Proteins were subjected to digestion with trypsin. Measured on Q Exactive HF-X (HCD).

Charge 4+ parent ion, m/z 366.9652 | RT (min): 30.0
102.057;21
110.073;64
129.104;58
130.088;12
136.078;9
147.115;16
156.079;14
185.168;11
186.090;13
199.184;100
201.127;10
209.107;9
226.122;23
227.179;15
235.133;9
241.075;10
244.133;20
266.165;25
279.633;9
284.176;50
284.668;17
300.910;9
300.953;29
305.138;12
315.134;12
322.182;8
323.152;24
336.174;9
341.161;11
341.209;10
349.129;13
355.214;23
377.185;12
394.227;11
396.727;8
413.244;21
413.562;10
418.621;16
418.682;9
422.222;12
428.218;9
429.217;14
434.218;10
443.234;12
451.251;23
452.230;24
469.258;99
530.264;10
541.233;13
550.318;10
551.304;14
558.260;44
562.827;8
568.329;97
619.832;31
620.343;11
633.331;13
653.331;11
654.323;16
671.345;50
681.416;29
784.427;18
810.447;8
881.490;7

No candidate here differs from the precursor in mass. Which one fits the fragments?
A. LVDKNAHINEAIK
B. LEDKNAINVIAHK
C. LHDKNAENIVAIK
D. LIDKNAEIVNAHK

Answer: D
The b and y ion matches total 2 for A, 9 for B, 3 for C and 16 for D.

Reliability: confident, 99%
Identified fragments:
  102.057 imm E
  110.073 imm H
  129.104 y_1-H2O
  130.088 y_1-NH3
  147.115 y_1
  186.090 internal NA
  199.184 a_2
  209.107 internal AH
  227.179 b_2
  235.133 y_4^2
  244.133 internal DK
  266.165 y_2-H2O
  284.176 y_2
  284.668 y_5^2
  315.134 internal NAE
  323.152 internal NAH
  341.209 y_6^2
  355.214 y_3
  396.727 y_7-H2O^2
  413.244 internal AEIV
  413.562 y_11^3
  422.222 internal VNAH
  428.218 internal NAEI
  429.217 internal DKNA
  443.234 internal KNAE
  451.251 y_12^3
  452.230 y_4-NH3
  469.258 y_4
  551.304 y_5-NH3
  568.329 y_5
  619.832 y_11^2
  681.416 y_6
  784.427 b_7
  810.447 y_7
  881.490 y_8